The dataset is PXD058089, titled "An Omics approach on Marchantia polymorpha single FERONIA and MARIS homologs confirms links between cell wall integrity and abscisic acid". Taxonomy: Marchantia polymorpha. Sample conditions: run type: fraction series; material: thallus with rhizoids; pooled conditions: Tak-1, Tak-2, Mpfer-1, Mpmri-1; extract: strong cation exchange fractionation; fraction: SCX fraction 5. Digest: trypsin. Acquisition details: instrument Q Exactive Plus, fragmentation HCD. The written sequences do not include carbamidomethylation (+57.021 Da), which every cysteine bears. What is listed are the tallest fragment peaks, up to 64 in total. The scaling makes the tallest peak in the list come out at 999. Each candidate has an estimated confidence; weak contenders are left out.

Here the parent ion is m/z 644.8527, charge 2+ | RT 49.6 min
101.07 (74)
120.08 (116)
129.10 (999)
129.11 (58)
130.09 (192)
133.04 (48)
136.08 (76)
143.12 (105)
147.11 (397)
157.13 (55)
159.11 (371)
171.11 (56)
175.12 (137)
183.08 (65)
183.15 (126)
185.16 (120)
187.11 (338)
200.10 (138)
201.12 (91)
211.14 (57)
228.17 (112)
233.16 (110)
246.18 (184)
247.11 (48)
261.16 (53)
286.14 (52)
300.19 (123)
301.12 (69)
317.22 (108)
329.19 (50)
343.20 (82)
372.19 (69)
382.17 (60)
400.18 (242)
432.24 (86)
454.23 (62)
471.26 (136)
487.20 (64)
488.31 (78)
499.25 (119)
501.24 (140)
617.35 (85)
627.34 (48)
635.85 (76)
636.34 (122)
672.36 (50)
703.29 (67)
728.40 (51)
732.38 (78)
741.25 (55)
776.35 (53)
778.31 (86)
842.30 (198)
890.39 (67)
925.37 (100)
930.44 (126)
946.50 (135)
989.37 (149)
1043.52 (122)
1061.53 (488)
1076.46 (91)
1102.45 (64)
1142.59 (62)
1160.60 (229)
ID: KVDTLDEELVK, probability 0.99
PTMs: none; Elemental formula: C56H97N13O21; Calculated mass: 1287.6922 Da; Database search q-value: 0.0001; Protein: Ubiquitin-activating enzyme E1 C-terminal domain-containing protein (AXG93_2036s1040, A0A176VYH8); Taxon: Marchantia polymorpha
Ions assigned:
129.10,y1-H2O
1061.53,y9
147.11,y1
1160.60,y10
130.09,y1-NH3
246.18,y2
946.50,y8
930.44,b8
1043.52,b9
636.34,p-NH3++
228.17,b2
617.35,y5
343.20,b3
732.38,y6
488.31,y4
635.85,p-H2O++
487.20,internal-LDEE
1142.59,b10
211.14,b2-NH3
672.36,b6